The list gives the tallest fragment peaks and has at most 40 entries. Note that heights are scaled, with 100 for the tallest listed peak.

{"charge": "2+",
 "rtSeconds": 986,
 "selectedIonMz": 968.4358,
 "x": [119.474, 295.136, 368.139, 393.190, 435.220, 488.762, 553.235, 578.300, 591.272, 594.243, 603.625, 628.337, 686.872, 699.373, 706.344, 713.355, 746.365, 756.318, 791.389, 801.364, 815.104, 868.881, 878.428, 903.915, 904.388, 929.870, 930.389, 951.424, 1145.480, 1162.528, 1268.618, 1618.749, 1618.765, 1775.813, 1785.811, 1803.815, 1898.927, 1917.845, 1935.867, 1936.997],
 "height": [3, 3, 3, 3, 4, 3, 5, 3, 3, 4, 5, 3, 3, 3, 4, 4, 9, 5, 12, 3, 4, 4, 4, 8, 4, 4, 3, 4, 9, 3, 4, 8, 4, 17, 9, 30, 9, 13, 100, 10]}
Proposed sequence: LSYGGVDVSDKFDYAWN
Probability correct: 70%
Observed mass: 1934.857 Da
Fragment annotation:
y4: 553.235
y9: 1145.480
b8: 791.389
b9: 878.428
b12: 1268.618
b16: 1803.815
b16-H2O: 1785.811
a16: 1775.813
precursor: 1935.867

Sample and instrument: Cleavage enzyme: trypsin. Instrument and fragmentation method: timsTOF Pro, CID.